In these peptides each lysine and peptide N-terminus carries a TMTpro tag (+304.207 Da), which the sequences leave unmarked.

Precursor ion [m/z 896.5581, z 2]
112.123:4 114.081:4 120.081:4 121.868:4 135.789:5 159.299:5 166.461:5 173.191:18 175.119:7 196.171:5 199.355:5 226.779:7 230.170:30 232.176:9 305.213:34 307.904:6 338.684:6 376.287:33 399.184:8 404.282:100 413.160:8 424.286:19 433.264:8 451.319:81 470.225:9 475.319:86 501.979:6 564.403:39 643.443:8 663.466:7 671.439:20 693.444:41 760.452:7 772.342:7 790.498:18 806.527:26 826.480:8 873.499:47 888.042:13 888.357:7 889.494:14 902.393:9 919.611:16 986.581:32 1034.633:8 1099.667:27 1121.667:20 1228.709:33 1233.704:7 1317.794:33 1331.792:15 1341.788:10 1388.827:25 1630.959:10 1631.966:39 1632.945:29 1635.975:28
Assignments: y1 +K at 451.32, y2 +I at 564.40, y3 +E at 693.44, y4 +I at 806.53, y5 +I at 919.61, y6 +D at 1034.63, y7 +S at 1121.67, y9 +PV at 1317.79, y10 +A at 1388.83, b1 +V at 404.28, b2 +A at 475.32, b4 +PV at 671.44, b6 +SD at 873.50, b7 +I at 986.58, b8 +I at 1099.67, b9 +E at 1228.71, b10 +I at 1341.79, a1 at 376.29, a4 at 643.44, p-NH3++ at 888.04, internal PVSD at 399.18, tag ion at 305.21
Leading candidate: VAPVSDIIEIK, 99%
Chemical formula: C70[13C]14H144N14[15N]4O23 | Error: +0.8 ppm | Share of listed intensity explained: 66% | Bond coverage: 9 of 10 | From protein: Electron transfer flavoprotein subunit alpha, mitochondrial (Etfa, Q99LC5) | Location: 129-139 | Termini: one end was not made by the enzyme

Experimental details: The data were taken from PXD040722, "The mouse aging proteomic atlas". Organism(s): Mus musculus. Sample details: strain: C57BL/6J; genotype: wild type; mixed in run: ages 6, 15, 24 and 30 months. Digestion enzyme: trypsin. Instrument used: Orbitrap Fusion Lumos.